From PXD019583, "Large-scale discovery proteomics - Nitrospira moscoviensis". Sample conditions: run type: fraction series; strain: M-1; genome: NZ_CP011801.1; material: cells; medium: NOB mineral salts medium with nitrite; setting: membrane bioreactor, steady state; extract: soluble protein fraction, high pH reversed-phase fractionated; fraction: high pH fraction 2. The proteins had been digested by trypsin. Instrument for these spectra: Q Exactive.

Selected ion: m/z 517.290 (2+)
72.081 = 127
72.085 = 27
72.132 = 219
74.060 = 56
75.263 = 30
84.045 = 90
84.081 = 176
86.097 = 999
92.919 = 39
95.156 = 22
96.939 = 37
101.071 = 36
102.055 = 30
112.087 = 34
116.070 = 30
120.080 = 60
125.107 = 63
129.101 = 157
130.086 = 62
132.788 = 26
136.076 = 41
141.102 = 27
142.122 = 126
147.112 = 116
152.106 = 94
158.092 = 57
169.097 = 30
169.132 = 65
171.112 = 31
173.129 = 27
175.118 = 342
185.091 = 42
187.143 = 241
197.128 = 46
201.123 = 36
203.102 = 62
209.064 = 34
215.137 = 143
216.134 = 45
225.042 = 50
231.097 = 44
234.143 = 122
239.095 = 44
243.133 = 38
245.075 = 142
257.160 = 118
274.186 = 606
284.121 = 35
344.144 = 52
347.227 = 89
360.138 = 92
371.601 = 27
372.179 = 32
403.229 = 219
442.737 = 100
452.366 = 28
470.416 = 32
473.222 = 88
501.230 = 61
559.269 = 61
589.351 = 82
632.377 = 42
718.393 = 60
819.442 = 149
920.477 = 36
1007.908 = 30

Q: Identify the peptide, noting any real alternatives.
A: LTTEELLSK, probability 0.99

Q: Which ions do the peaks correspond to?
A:
147.112	y1
234.143	y2
347.227	y3
589.351	y5
718.393	y6
819.442	y7
215.137	b2
129.101	y1-H2O
130.086	y1-NH3
216.134	y2-H2O
197.128	b2-H2O
187.143	a2
360.138	internal-TEE
473.222	internal-TEEL
74.060	T immonium
84.045	E-H2O immonium
84.081	K-NH3 immonium
86.097	L/I immonium
102.055	E immonium

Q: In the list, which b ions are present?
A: b2.

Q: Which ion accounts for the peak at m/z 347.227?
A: m/z: 347.227 | Ion: y3 | Description: the last 3 residues (LSK), charge 1+

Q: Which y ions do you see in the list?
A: y1, y2, y3, y5, y6 and y7.

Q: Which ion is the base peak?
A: Peak at m/z 86.097, assigned L/I immonium: the immonium ion of leucine or isoleucine.